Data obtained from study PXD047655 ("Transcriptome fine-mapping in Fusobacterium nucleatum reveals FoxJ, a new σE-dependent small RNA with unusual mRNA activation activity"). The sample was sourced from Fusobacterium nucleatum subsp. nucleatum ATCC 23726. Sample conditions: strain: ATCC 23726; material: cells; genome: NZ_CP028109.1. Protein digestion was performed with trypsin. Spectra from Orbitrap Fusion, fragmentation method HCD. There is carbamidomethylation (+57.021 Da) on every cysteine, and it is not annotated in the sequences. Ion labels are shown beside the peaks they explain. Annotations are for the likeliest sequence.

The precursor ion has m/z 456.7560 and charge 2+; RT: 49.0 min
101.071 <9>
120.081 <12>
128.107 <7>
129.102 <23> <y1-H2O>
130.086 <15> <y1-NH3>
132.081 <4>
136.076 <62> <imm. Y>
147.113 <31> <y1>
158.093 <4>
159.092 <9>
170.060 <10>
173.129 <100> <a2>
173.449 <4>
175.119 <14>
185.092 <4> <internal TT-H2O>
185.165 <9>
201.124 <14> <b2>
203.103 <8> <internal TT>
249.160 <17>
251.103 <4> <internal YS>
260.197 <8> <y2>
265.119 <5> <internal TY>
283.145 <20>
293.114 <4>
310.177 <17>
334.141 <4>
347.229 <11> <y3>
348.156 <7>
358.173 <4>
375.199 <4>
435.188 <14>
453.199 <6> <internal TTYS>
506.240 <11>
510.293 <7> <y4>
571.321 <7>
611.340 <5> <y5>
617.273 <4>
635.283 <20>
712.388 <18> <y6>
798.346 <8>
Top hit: TVTTYSIK
Probability: 99%
Modified residues: none
Monoisotopic mass: 911.4964 Da
Precursor error: +1.1 ppm
Share of listed intensity explained: 59%
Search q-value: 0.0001
From protein: UDP-N-acetylmuramate--L-alanine ligase (murC, Q8RDQ2)
Organism: Fusobacterium nucleatum
Order not fixed by the main ion series: T1-V2